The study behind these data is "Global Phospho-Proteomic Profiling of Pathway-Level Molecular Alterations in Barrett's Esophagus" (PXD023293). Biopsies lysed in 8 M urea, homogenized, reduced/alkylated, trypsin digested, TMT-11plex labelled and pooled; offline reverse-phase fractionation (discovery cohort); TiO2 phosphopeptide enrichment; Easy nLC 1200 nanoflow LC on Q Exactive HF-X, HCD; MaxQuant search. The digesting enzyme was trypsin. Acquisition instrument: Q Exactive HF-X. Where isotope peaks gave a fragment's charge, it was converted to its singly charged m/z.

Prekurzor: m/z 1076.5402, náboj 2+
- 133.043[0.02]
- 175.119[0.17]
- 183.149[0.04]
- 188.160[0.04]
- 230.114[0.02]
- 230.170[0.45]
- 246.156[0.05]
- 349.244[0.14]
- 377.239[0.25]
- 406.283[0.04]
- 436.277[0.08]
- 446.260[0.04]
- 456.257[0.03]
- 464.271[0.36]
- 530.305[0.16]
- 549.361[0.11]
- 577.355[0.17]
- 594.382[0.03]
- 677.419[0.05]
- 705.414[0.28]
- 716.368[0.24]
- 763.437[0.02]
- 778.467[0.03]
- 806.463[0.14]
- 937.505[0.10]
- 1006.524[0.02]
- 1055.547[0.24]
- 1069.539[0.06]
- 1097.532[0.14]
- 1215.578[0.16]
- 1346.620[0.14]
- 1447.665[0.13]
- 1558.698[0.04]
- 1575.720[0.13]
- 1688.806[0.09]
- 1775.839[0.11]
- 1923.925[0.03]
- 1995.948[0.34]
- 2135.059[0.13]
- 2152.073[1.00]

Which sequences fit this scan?
(tmt)-FSIQTMC(cam)PIEGEGNIAR
Conf.: 99%
Other contenders: none

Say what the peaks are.
y1 175.119; y2 246.156; y5 530.305; y7 716.368; y10 1055.547; y11 1215.578; y12 1346.620; y13 1447.665; y14 1575.720; y15 1688.806; y16 1775.839; b1 377.239; b2 464.271; b3 577.355; b4 705.414; b5 806.463; b6 937.505; b7 1097.532; y4-NH3 456.257; y14-NH3 1558.698; b2-H2O 446.260; a1 349.244; a2 436.277; a3 549.361; a4 677.419; a5 778.467; a7 1069.539; parent 2152.073; internal-QT 230.114; imm. C(cam) 133.043; whole tag 230.170

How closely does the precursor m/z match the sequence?
Error in ppm: +0.1 (calculated m/z 1076.5401).

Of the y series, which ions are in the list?
y1, y2, y5, y7, y10, y11, y12, y13, y14, y15 and y16.

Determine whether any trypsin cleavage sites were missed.
Count: 0.

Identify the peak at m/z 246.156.
m/z 246.156 is identified as y2, representing the last 2 residues (AR), charge 1+.